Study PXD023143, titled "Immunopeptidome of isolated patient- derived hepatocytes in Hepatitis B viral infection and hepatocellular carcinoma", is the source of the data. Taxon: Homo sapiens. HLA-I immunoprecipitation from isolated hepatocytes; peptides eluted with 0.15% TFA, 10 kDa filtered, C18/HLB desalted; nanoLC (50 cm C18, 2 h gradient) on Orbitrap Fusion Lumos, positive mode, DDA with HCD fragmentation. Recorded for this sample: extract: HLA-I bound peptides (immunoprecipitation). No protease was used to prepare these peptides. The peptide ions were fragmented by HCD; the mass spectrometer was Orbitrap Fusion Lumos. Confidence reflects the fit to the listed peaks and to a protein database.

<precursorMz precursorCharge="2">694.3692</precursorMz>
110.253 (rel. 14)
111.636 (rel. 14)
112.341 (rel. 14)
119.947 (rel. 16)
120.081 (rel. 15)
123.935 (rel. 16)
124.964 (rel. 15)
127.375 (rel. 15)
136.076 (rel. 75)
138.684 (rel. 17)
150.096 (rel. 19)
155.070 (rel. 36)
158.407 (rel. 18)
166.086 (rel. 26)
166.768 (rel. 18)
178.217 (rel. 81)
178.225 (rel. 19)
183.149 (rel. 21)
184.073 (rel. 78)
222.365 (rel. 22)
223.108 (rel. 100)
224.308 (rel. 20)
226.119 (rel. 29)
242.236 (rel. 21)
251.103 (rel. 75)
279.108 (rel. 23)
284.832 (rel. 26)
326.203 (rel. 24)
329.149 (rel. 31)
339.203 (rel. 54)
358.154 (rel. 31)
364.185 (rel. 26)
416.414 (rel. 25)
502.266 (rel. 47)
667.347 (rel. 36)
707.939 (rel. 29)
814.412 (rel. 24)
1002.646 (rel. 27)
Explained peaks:
- 166.086: y1 +F
- 329.149: y2 +Y
- 667.347: y5 +PQL
- 814.412: y6 +F
- 251.103: b2 +SY
- 364.185: b3 +I
- 223.108: a2
- 339.203: PQL internal
- 502.266: PQLY internal
- 120.081: imm(F)
- 136.076: imm(Y)
Hits:
  SYIPLFPQLYF (toss-up, 50%)
  SYIPIFPQLYF (toss-up, 50%)
The I/L forms fit the peaks equally well.